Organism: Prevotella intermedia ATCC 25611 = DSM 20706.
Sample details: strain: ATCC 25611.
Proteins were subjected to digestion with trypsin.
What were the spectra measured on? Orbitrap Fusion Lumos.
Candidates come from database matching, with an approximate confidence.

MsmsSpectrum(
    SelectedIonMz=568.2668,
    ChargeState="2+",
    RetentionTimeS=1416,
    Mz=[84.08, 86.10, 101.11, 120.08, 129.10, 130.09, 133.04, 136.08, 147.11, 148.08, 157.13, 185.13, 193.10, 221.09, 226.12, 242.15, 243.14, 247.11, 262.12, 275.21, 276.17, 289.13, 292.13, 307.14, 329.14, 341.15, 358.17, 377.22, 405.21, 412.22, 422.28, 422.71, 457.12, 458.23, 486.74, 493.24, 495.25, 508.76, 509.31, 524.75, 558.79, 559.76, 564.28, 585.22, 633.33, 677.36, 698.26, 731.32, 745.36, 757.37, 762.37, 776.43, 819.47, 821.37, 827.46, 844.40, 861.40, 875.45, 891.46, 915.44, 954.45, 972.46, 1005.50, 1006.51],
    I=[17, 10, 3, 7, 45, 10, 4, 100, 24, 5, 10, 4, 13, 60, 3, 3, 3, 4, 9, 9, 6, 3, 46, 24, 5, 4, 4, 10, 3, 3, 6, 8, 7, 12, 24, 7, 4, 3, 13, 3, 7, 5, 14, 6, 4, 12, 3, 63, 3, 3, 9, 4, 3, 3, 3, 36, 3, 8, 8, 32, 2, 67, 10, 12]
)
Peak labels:
84.08 imm. K-NH3
86.10 imm. L/I
101.11 imm. K
120.08 imm. F
129.10 y1-H2O
130.09 y1-NH3
136.08 imm. Y
147.11 y1
157.13 internal-AI-CO
185.13 internal-AI
193.10 a2
221.09 b2
242.15 internal-GAI
275.21 y2
276.17 internal-FK
292.13 b3
377.22 a4
405.21 b4
422.28 y3
422.71 y6++
457.12 internal-C(+119.00)SF
458.23 y7++
486.74 y8++
509.31 y4
559.76 p-NH3++
585.22 internal-C(+119.00)SFK
731.32 y5
844.40 y6
915.44 y7
954.45 y8-H2O
972.46 y8
Sequences that fit:
- YGAIC(+119.00)SFKK, high
Precursor mass error: -1.0 ppm
Measured neutral mass: 1134.519 Da